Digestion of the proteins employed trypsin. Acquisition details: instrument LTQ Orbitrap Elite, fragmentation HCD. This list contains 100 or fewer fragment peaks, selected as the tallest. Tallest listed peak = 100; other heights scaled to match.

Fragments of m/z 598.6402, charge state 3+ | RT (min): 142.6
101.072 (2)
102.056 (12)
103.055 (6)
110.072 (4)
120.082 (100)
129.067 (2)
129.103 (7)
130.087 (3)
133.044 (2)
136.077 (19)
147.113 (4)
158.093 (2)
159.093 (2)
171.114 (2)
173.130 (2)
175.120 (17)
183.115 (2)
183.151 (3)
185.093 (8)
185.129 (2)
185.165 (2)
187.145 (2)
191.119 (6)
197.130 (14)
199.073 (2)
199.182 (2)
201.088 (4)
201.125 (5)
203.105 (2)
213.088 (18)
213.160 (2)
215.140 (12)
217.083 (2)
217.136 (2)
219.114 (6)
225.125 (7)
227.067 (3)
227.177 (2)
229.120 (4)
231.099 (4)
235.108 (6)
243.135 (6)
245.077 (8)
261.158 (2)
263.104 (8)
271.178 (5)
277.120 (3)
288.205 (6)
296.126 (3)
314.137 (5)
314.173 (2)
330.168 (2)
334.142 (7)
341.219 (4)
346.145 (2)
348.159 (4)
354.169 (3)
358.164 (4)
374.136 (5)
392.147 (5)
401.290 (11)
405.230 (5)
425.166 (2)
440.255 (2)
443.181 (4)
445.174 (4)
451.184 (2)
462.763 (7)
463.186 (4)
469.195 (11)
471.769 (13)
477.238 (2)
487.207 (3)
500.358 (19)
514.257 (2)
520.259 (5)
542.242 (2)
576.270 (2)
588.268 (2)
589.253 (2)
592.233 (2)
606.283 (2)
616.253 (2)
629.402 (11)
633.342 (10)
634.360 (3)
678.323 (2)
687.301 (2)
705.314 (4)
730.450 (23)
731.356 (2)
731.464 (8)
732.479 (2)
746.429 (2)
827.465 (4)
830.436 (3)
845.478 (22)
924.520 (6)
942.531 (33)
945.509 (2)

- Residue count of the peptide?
  Its length is 15 residues.

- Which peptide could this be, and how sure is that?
    ELEDFAFPDTEVILR (secure)

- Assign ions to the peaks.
  m/z 175.120: y1 +R
m/z 288.205: y2 +L
m/z 401.290: y3 +I
m/z 500.358: y4 +V
m/z 629.402: y5 +E
m/z 730.450: y6 +T
m/z 845.478: y7 +D
m/z 942.531: y8 +P
m/z 471.769: y8 2+
m/z 243.135: b2 +EL
m/z 487.207: b4 +ED
m/z 705.314: b6 +FA
m/z 158.093: y1-NH3
m/z 271.178: y2-NH3
m/z 827.465: y7-H2O
m/z 924.520: y8-H2O
m/z 462.763: y8-H2O 2+
m/z 225.125: b2-H2O
m/z 354.169: b3-H2O
m/z 469.195: b4-H2O
m/z 687.301: b6-H2O
m/z 102.056: a1
m/z 215.140: a2
m/z 185.093: int. PD-CO
m/z 185.165: int. VI-CO
m/z 191.119: int. FA-CO
m/z 199.073: int. DT-H2O
m/z 199.182: int. IL-CO
m/z 201.125: int. EV-CO
m/z 203.105: int. TE-CO
m/z 213.088: int. PD
m/z 213.160: int. VI
m/z 217.083: int. DT
m/z 219.114: int. FA
m/z 227.067: int. ED-H2O
m/z 227.177: int. IL
m/z 229.120: int. EV
m/z 231.099: int. TE
m/z 235.108: int. DF-CO
m/z 245.077: int. ED
m/z 263.104: int. DF
m/z 296.126: int. PDT-H2O
m/z 314.137: int. PDT
m/z 330.168: int. TEV
m/z 334.142: int. DFA
m/z 358.164: int. LED
m/z 374.136: int. EDF-H2O
m/z 392.147: int. EDF
m/z 443.181: int. PDTE
m/z 463.186: int. EDFA
m/z 120.082: immonium F

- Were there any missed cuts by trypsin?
  Count: 0.

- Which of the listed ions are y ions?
  y1, y2, y3, y4, y5, y6, y7 and y8.

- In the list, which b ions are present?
  b2, b4 and b6.

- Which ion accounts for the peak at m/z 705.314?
  That peak, m/z 705.314, is b6: the first 6 residues (ELEDFA), charge 1+.